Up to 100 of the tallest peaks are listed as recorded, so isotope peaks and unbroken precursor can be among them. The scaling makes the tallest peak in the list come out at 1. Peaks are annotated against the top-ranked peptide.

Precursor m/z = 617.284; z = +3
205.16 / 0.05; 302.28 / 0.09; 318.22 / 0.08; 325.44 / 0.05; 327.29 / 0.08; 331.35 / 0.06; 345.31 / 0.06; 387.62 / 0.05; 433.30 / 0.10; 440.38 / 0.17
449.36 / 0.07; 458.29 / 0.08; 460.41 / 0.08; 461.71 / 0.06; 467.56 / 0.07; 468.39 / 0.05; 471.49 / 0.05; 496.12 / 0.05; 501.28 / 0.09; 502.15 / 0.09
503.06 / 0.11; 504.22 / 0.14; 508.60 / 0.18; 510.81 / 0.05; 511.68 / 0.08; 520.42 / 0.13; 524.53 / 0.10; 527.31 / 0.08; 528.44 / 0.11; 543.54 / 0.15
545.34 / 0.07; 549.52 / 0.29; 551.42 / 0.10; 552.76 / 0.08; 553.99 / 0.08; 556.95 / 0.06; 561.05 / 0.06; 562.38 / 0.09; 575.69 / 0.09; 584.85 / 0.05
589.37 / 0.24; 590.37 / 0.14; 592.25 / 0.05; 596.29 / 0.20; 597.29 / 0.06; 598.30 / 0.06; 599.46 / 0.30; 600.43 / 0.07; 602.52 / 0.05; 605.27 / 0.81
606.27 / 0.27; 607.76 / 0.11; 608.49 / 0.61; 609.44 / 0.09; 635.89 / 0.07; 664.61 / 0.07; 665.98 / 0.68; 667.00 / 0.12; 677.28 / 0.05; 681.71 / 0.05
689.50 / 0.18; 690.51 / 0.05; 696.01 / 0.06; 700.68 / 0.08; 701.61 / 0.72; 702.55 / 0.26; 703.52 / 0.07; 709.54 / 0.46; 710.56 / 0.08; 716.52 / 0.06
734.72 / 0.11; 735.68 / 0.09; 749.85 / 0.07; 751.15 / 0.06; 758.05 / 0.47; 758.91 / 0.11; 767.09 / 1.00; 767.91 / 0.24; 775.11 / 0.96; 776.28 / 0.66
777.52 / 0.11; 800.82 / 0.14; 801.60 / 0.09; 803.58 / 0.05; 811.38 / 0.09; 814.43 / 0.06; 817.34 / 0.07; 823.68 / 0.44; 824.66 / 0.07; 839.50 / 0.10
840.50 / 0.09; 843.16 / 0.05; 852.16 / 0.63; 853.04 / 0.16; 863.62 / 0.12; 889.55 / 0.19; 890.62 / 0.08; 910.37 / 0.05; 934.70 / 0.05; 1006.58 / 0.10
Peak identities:
ion	m/z
y3 +VGR	331.35
y5 +EE	589.37
y9++	528.44
y11++ +NT	635.89
y12++ +M[Oxidation]	709.54
y13++ +D	767.09
y14++ +I	823.68
y14+++	549.52
y15++ +G	852.16
b2 +FG	205.16
b3 +I	318.22
b4 +D	433.30
b8	910.37
b9++ +H	524.53
b12++ +TLE	696.01
b6-NH3	677.28
Top hit: FGIDM[Oxidation]NTDHTLEEVGR
Chance of being right: 0.99
Mods: oxidation on M5; Elemental formula: C77H120N22O29S; Calculated monoisotopic mass: 1848.8312 Da; Bonds covered: 11 of 15; Residues whose order the peaks leave open: N6-T7, T10-L11, V14-R16

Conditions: Species listed for the study: Bathymodiolus thermophilus and Bathymodiolus azoricus. Sample conditions: material: gill tissue. Digestion: trypsin. Fragment m/z values are accurate only to about 0.5.